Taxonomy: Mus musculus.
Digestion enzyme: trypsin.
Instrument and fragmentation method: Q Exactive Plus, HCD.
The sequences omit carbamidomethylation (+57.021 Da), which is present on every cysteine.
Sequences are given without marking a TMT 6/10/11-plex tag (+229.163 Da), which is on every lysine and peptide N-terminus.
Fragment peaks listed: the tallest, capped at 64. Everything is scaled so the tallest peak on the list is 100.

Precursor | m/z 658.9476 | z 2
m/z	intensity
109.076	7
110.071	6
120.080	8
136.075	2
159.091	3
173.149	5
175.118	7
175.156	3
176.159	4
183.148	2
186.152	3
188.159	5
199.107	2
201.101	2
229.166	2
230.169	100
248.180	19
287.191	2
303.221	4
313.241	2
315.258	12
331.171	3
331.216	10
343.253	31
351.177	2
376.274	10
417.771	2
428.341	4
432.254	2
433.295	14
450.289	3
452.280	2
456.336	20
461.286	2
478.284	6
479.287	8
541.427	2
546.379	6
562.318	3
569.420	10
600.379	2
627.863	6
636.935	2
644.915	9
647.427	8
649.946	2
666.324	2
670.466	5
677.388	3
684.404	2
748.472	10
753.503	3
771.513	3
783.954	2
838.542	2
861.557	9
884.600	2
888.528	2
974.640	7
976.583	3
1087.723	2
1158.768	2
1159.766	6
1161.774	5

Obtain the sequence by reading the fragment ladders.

From precursor m/z 658.9476 and charge 2+, the neutral mass comes to 1315.881 Da.

y ladder from the C-terminus, baseline water + proton = 19.018:
y1 376.274: +357.256 = K(+229.16)
y2 433.295: +57.021 = G
y3 546.379: +113.084 = L/I
y4 647.427: +101.048 = T
y5 748.472: +101.045 = T
y6 861.557: +113.085 = L/I
y7 974.640: +113.083 = L/I
Between the last y ion and the whole peptide (MH+): 342.25 = L/I with the terminal +229.16

b ions read from the N-terminal end; the starting point is a proton (1.007):
b1 343.253: +342.246 = L/I with the terminal +229.16
b2 456.336: +113.083 = L/I
b3 569.420: +113.084 = L/I
b4 670.466: +101.046 = T
b5 771.513: +101.047 = T
b6 884.600: +113.087 = L/I
MH+ - H2O - last b ion: 414.28 = a gap that may be G + K(+229.16) (this step gives no order)

We match the spectrum to LILTTLGK, calculated mass 1315.884 Da. The steps do not tell L from I, so the letters chosen there are not shown by the ladders.

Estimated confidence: near certain, 99%
Explained peaks:
mz,ion
376.274,y(1)+
433.295,y(2)+
546.379,y(3)+
647.427,y(4)+
748.472,y(5)+
861.557,y(6)+
974.640,y(7)+
343.253,b(1)+
456.336,b(2)+
569.420,b(3)+
670.466,b(4)+
771.513,b(5)+
884.600,b(6)+
753.503,b(5)-H2O+
315.258,a(1)+
428.341,a(2)+
541.427,a(3)+
649.946,parent-H2O++
230.169,whole tag